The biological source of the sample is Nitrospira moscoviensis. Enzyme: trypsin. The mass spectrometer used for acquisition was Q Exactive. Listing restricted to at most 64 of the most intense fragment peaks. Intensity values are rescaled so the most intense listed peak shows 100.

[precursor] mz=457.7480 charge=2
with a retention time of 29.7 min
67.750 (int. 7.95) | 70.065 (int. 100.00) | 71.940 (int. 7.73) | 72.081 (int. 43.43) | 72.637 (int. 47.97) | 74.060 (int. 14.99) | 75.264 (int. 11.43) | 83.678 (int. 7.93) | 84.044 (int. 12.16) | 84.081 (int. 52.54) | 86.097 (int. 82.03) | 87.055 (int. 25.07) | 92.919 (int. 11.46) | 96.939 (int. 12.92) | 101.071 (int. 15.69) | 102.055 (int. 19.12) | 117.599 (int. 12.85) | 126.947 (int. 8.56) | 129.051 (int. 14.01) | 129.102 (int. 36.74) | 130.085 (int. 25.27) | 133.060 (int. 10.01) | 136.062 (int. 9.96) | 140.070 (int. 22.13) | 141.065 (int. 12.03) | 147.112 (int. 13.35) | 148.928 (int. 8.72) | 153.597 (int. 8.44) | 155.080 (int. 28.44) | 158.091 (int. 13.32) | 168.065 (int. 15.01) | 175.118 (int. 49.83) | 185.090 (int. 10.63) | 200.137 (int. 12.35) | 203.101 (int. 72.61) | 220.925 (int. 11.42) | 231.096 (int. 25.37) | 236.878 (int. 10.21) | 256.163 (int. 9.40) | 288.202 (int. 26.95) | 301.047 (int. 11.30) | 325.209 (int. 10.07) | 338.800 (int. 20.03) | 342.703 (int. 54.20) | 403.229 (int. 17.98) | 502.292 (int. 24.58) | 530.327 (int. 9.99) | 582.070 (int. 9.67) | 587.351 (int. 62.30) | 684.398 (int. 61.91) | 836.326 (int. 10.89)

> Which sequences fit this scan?
TEPGIEIR
Probability: 0.98

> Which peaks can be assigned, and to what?
70.07 → imm. P
74.06 → a1
84.04 → imm. E-18
86.10 → imm. L/I
102.06 → imm. E
155.08 → PG internal
158.09 → y1-17
175.12 → y1
203.10 → a2
231.10 → b2
288.20 → y2
342.70 → y6^2
530.33 → y4
587.35 → y5
684.40 → y6

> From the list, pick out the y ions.
y1, y2, y4, y5 and y6.

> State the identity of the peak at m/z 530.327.
Ion y4 is the peak at m/z 530.327: the last 4 residues (IEIR), charge 1+.